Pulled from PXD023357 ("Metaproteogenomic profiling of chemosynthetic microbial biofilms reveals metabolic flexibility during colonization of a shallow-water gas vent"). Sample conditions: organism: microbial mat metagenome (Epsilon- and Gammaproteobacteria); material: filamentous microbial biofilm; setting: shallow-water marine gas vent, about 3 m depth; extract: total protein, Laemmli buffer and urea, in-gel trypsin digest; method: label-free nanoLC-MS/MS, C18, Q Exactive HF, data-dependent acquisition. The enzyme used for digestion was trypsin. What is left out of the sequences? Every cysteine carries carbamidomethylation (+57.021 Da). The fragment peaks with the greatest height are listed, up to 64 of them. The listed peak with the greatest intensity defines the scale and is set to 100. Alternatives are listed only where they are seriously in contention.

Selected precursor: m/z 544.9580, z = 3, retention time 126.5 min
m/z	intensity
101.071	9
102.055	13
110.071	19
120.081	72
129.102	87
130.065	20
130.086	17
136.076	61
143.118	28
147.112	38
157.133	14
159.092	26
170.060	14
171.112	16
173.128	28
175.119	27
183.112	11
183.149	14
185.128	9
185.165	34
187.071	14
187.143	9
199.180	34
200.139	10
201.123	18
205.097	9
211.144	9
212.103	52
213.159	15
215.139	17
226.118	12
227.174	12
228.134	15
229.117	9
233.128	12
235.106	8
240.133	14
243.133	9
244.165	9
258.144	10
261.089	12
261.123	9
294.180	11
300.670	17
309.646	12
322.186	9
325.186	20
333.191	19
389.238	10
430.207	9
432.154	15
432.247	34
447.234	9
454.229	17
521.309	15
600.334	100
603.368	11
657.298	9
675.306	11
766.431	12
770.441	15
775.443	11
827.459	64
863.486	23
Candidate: FGVSSASGIGGLPNIEK
Confidence in the match: 90%
Other contenders: none in contention
Modifications: none
Backbone bonds with an ion: 6 of 16
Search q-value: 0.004
Observed mass: 1631.852 Da
Fragment ions:
101.071	9	?
102.055	13	E immonium
110.071	19	?
120.081	72	F immonium
129.102	87	y1-H2O
130.065	20	?
130.086	17	y1-NH3
136.076	61	?
143.118	28	?
147.112	38	y1
157.133	14	?
159.092	26	?
170.060	14	?
171.112	16	?
173.128	28	?
175.119	27	?
183.112	11	?
183.149	14	?
185.128	9	?
185.165	34	?
187.071	14	?
187.143	9	?
199.180	34	?
200.139	10	?
201.123	18	?
205.097	9	b2
211.144	9	?
212.103	52	?
213.159	15	?
215.139	17	?
226.118	12	?
227.174	12	?
228.134	15	int GIG
229.117	9	?
233.128	12	?
235.106	8	?
240.133	14	?
243.133	9	?
244.165	9	?
258.144	10	y2-H2O
261.089	12	?
261.123	9	?
294.180	11	?
300.670	17	y5++
309.646	12	?
322.186	9	?
325.186	20	int LPN
333.191	19	?
389.238	10	y3
430.207	9	?
432.154	15	?
432.247	34	?
447.234	9	?
454.229	17	int PNIE
521.309	15	?
600.334	100	y5
603.368	11	?
657.298	9	?
675.306	11	b8-H2O
766.431	12	?
770.441	15	y7
775.443	11	?
827.459	64	y8
863.486	23	?